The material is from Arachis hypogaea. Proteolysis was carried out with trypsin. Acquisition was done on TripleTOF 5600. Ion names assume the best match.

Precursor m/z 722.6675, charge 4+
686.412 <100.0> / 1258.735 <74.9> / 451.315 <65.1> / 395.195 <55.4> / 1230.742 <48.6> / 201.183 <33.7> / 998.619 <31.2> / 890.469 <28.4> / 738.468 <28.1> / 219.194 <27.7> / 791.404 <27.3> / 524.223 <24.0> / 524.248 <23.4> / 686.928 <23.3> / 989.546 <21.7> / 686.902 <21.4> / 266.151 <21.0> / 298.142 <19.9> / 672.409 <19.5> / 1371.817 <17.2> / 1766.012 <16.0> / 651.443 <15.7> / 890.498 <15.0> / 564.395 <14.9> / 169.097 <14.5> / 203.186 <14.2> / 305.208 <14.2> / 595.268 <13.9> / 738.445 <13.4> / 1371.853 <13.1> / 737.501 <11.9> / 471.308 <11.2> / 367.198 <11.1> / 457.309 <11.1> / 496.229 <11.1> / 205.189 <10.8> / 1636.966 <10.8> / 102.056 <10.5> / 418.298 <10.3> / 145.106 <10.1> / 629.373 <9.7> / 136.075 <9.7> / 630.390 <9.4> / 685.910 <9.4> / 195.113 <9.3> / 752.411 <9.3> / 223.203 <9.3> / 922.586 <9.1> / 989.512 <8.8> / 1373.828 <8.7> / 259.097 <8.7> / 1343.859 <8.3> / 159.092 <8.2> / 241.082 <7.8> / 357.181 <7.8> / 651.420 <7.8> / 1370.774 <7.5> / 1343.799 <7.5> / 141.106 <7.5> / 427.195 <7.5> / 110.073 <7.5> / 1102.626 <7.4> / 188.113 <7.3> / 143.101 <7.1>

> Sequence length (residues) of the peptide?
A total of 19 residues.

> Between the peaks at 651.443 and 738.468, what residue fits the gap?
Measured gap 87.025 versus residue mass 87.032: a match to serine (S).

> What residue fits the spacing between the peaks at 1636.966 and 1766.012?
The gap comes to 129.046. The residue that fits is glutamate (E), residue mass 129.043.

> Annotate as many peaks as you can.
451.315 (y1); 564.395 (y2); 651.443 (y3); 738.468 (y4); 922.586 (y6); 737.501 (b1); 471.308 (b3^2); 998.619 (b4); 1258.735 (b6); 1371.817 (b7); 686.412 (b7^2); 1636.966 (b10); 1766.012 (b11); 1230.742 (a6); 266.151 (PPA internal); 595.268 (PPAEEA internal); 102.056 (E immonium); 136.075 (Y immonium)

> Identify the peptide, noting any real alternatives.
1. [+304.2054]-K[+304.2054]GFGPYLPPAEEAAISSLK[+304.2054] (0.99)

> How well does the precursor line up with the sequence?
By calculation the m/z is 722.6729, which means an error of -7.4 ppm.

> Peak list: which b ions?
b1, b3, b4, b6, b7, b10 and b11.

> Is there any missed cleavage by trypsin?
The chain stayed uncut after K1, which makes 1.